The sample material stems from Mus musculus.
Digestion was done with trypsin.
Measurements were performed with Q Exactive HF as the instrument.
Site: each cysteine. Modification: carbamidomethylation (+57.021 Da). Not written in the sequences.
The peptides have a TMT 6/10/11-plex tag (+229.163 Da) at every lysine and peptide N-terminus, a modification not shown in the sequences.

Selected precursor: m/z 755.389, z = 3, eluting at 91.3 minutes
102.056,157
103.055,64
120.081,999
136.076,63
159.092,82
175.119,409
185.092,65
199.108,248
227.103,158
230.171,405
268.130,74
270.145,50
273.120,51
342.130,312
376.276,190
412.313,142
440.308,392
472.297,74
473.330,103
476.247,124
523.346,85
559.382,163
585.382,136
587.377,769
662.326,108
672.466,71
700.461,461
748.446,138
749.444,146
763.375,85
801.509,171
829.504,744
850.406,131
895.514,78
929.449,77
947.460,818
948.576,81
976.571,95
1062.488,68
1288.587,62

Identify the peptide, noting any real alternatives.
PLFLEFPEDPSTWSVDR - confident

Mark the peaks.
175.12: y1 | 476.25: y4 | 662.33: y5 | 763.38: y6 | 850.41: y7 | 947.46: y8 | 1062.49: y9 | 1288.59: y11 | 440.31: b2 | 587.38: b3 | 700.46: b4 | 829.50: b5 | 976.57: b6 | 273.12: y2-NH3 | 929.45: y8-H2O | 412.31: a2 | 559.38: a3 | 672.47: a4 | 801.51: a5 | 948.58: a6 | 185.09: int(PS) | 199.11: int(PE-CO) | 227.10: int(PE) | 342.13: int(PED) | 102.06: imm E | 120.08: imm F | 159.09: imm W | 230.17: intact tag